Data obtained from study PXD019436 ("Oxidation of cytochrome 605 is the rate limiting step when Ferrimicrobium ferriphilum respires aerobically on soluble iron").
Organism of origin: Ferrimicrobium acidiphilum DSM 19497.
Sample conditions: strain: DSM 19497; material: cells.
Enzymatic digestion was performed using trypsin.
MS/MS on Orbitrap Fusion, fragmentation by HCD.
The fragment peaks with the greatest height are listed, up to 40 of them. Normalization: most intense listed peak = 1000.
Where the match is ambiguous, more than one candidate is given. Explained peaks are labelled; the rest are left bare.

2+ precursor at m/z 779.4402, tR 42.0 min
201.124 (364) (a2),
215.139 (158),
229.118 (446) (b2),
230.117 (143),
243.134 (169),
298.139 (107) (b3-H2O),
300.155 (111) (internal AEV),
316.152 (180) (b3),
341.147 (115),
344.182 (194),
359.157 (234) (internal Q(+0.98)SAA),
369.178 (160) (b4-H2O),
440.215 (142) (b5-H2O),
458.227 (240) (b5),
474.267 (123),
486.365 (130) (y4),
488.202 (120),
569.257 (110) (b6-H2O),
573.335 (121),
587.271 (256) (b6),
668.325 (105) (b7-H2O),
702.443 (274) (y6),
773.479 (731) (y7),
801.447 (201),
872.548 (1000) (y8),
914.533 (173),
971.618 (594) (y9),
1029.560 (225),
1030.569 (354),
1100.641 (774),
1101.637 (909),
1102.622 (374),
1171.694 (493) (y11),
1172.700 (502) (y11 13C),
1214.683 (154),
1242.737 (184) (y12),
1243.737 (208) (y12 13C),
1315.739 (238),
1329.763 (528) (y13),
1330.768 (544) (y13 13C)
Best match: VQ(+0.98)SAAEVVATDLLLK (98%)
Calculated monoisotopic mass: 1556.8661 Da
Precursor error: -0.2 ppm
Explained intensity: 63%
Backbone bonds with an ion: 9 of 14